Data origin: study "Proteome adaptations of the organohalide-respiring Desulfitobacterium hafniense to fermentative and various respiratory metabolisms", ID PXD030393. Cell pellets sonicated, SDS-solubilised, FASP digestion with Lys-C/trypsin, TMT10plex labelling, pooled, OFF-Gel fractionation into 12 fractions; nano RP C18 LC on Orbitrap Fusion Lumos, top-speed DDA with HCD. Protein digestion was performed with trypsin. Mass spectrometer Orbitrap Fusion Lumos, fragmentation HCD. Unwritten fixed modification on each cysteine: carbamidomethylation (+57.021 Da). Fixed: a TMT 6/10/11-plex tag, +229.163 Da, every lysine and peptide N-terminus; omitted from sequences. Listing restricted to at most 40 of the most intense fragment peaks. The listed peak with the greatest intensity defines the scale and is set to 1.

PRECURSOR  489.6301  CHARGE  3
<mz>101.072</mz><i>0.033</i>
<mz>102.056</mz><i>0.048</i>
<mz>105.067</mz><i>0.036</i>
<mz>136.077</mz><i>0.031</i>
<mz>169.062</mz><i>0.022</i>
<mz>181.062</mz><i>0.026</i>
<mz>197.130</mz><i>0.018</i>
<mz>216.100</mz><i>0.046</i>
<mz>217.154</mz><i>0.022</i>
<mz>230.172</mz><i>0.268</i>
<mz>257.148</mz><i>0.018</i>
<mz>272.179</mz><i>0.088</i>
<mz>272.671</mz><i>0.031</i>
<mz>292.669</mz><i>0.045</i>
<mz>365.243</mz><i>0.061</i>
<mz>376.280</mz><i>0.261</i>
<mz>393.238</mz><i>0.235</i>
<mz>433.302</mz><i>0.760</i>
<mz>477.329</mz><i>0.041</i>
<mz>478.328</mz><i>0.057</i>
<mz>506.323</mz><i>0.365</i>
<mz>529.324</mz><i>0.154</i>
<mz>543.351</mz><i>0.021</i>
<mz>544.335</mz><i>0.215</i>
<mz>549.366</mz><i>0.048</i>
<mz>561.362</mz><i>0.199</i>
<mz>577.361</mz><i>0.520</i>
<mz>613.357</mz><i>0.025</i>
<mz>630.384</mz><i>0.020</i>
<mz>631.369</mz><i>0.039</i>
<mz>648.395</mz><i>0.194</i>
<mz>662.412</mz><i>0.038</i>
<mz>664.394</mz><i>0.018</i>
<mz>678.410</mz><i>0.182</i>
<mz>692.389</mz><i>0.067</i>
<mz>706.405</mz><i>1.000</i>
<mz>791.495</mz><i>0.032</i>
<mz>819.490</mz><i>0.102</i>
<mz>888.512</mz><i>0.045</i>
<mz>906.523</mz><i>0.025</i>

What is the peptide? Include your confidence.
YLAELSQGK [very high]

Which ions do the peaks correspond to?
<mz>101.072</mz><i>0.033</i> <imm(Q)>
<mz>102.056</mz><i>0.048</i> <imm(E)>
<mz>105.067</mz><i>0.036</i> <?>
<mz>136.077</mz><i>0.031</i> <imm(Y)>
<mz>169.062</mz><i>0.022</i> <?>
<mz>181.062</mz><i>0.026</i> <?>
<mz>197.130</mz><i>0.018</i> <?>
<mz>216.100</mz><i>0.046</i> <internal SQ>
<mz>217.154</mz><i>0.022</i> <y2++>
<mz>230.172</mz><i>0.268</i> <tag ion>
<mz>257.148</mz><i>0.018</i> <?>
<mz>272.179</mz><i>0.088</i> <?>
<mz>272.671</mz><i>0.031</i> <y3-NH3++>
<mz>292.669</mz><i>0.045</i> <?>
<mz>365.243</mz><i>0.061</i> <a1>
<mz>376.280</mz><i>0.261</i> <y1>
<mz>393.238</mz><i>0.235</i> <b1>
<mz>433.302</mz><i>0.760</i> <y2>
<mz>477.329</mz><i>0.041</i> <?>
<mz>478.328</mz><i>0.057</i> <a2>
<mz>506.323</mz><i>0.365</i> <b2>
<mz>529.324</mz><i>0.154</i> <?>
<mz>543.351</mz><i>0.021</i> <y3-H2O>
<mz>544.335</mz><i>0.215</i> <y3-NH3>
<mz>549.366</mz><i>0.048</i> <a3>
<mz>561.362</mz><i>0.199</i> <y3>
<mz>577.361</mz><i>0.520</i> <b3>
<mz>613.357</mz><i>0.025</i> <?>
<mz>630.384</mz><i>0.020</i> <y4-H2O>
<mz>631.369</mz><i>0.039</i> <y4-NH3>
<mz>648.395</mz><i>0.194</i> <y4>
<mz>662.412</mz><i>0.038</i> <?>
<mz>664.394</mz><i>0.018</i> <?>
<mz>678.410</mz><i>0.182</i> <a4>
<mz>692.389</mz><i>0.067</i> <?>
<mz>706.405</mz><i>1.000</i> <b4>
<mz>791.495</mz><i>0.032</i> <a5>
<mz>819.490</mz><i>0.102</i> <b5>
<mz>888.512</mz><i>0.045</i> <b6-H2O>
<mz>906.523</mz><i>0.025</i> <b6>